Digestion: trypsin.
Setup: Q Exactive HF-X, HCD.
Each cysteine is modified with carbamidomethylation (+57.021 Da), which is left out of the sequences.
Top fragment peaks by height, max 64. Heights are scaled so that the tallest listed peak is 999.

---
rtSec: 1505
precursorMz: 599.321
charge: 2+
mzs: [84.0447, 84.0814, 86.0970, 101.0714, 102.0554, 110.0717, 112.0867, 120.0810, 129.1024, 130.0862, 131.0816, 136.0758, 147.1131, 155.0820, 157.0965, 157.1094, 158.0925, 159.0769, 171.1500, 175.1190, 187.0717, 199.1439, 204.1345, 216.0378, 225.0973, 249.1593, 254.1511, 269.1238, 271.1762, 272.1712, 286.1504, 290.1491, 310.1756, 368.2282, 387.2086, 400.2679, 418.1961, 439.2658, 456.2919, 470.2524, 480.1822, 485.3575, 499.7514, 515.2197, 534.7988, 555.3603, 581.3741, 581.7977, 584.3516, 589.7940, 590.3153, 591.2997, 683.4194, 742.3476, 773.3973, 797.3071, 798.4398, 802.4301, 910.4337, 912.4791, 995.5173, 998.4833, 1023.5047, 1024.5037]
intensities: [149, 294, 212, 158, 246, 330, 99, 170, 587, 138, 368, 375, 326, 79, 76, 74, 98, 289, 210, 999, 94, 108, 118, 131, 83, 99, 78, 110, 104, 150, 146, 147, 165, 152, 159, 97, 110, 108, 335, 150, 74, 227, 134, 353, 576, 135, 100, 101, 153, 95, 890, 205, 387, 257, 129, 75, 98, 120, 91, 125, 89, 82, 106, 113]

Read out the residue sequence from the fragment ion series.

The neutral mass is 1196.627 Da for the 2+ precursor at m/z 599.321.

Starting from water plus a proton (19.018), the y series reads from the C-terminus:
y1 175.1190: +156.1012 = R
y? 456.2919: +281.1729 = an unresolved gap
y? 584.3516: +128.0597 = Q
y? 683.4194: +99.0678 = V
y? 798.4398: +115.0204 = D
y? 912.4791: +114.0393 = N
Remainder from the last y ion to MH+: 285.16 = maybe E + R, or V + W; order not shown

From a start of one proton (1.007), the b ions read from the N-terminal end:
b2 286.1504: +285.1431 = maybe E + R, or V + W; order not shown
b4 515.2197: +229.0693 = maybe D + N; order not shown
b6 742.3476: +227.1279 = maybe A + R, or L/I + N, or Q + V; order not shown
b8 910.4337: +168.0861 = maybe A + P; order not shown
Beyond the last b ion, up to the whole peptide (MH+, less water): 269.19 = maybe L/I + R; order not shown

Between the cleavages of b 910.4337 and y 175.1190, by the precursor mass: 113.09 = L/I

These steps get as far as <gap 285.1431>NDVQ<gap 168.0861>LR, leaving the gaps open. L stands for leucine or isoleucine, which have the same mass.

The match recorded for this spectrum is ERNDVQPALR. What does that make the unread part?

285.1431 = ER (calculated 285.144)
168.0861 = PA (calculated 168.090)
Total: 1196.626 Da calculated, 1196.627 Da from the precursor.

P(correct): 0.99
Interpreted peaks: [(84.0447, "imm(E-H2O)"), (86.0970, "imm(L/I)"), (101.0714, "imm(Q)"), (102.0554, "a1"), (112.0867, "imm(R-NH3)"), (157.1094, "y1-H2O"), (158.0925, "y1-NH3"), (175.1190, "y1"), (269.1238, "b2-NH3"), (271.1762, "y2-NH3"), (286.1504, "b2"), (439.2658, "y4-NH3"), (456.2919, "y4"), (515.2197, "b4"), (534.7988, "y9++"), (584.3516, "y5"), (590.3153, "prec-H2O++"), (683.4194, "y6"), (742.3476, "b6"), (798.4398, "y7"), (910.4337, "b8"), (912.4791, "y8")]